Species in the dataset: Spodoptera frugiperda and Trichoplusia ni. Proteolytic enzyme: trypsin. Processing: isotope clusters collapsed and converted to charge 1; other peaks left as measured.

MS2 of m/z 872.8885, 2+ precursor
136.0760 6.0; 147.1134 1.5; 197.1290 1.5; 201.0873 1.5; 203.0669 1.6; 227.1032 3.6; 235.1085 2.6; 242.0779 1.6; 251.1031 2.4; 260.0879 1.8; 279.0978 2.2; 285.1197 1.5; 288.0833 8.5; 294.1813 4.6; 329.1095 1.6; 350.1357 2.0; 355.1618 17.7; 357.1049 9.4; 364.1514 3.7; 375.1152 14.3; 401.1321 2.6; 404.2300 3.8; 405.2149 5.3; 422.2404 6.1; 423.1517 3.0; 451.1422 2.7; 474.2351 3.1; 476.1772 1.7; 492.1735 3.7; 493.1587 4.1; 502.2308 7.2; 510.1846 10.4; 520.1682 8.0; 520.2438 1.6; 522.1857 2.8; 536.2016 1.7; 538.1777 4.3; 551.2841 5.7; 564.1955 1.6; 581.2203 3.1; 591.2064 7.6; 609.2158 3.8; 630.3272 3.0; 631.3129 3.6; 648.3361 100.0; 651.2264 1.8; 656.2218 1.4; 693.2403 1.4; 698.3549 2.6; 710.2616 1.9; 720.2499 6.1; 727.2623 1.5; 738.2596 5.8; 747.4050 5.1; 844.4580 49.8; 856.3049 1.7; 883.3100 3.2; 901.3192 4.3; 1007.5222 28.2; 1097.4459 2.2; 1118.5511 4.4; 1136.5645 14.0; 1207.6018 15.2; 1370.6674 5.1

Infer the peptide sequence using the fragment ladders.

Taking the precursor at m/z 872.8885 with its charge of 2+, we get a neutral mass of 1743.762 Da.

Start at 19.018 (water plus a proton) and follow the y series from the C-terminus:
y1 147.1134: +128.0956 = K
y2 294.1813: +147.0679 = F
y3 422.2404: +128.0591 = Q
y4 551.2841: +129.0437 = E
y5 648.3361: +97.0520 = P
y6 747.4050: +99.0689 = V
y7 844.4580: +97.0530 = P
y8 1007.5222: +163.0642 = Y
y9 1136.5645: +129.0423 = E
y10 1207.6018: +71.0373 = A
y11 1370.6674: +163.0656 = Y
From the last y ion to the whole peptide (MH+): 374.10 = a gap, left open

The b ions, taken from the N-terminus, build up from a proton (1.007):
b2 203.0669: +202.0596 = tentatively A + M, or D + S, order unknown
b3 260.0879: +57.0210 = G
b4 375.1152: +115.0273 = D
b5 538.1777: +163.0625 = Y
b6 609.2158: +71.0381 = A
b7 738.2596: +129.0438 = E
b8 901.3192: +163.0596 = Y
b10 1097.4459: +196.1267 = tentatively P + V, order unknown

Together the steps give [202.0596 Da]GDYAEYPVPEQFK, with each open stretch written as its mass.

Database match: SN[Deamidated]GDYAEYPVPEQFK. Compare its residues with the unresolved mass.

- SN[Deamidated]: calculated 202.059, observed 202.0596
Its calculated mass is 1743.763 Da, and the precursor gives 1743.762.

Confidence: 0.98
Labelled peaks:
* 147.1134 = y1
* 294.1813 = y2
* 422.2404 = y3
* 551.2841 = y4
* 648.3361 = y5
* 747.4050 = y6
* 844.4580 = y7
* 1007.5222 = y8
* 1136.5645 = y9
* 1207.6018 = y10
* 1370.6674 = y11
* 203.0669 = b2
* 260.0879 = b3
* 375.1152 = b4
* 538.1777 = b5
* 609.2158 = b6
* 738.2596 = b7
* 901.3192 = b8
* 1097.4459 = b10
* 404.2300 = y3-H2O
* 405.2149 = y3-NH3
* 630.3272 = y5-H2O
* 631.3129 = y5-NH3
* 1118.5511 = y9-H2O
* 242.0779 = b3-H2O
* 357.1049 = b4-H2O
* 520.1682 = b5-H2O
* 591.2064 = b6-H2O
* 720.2499 = b7-H2O
* 883.3100 = b8-H2O
* 510.1846 = a5
* 581.2203 = a6
* 710.2616 = a7
* 197.1290 = int(PV)
* 201.0873 = int(AE)
* 227.1032 = int(PE)
* 235.1085 = int(YA)
* 251.1031 = int(DY-CO)
* 279.0978 = int(DY)
* 288.0833 = int(N[Deamidated]GD)
* 350.1357 = int(DYA)
* 355.1618 = int(PEQ)
* 364.1514 = int(YAE)
* 502.2308 = int(PEQF)
* 698.3549 = int(PVPEQF)
* 136.0760 = imm Y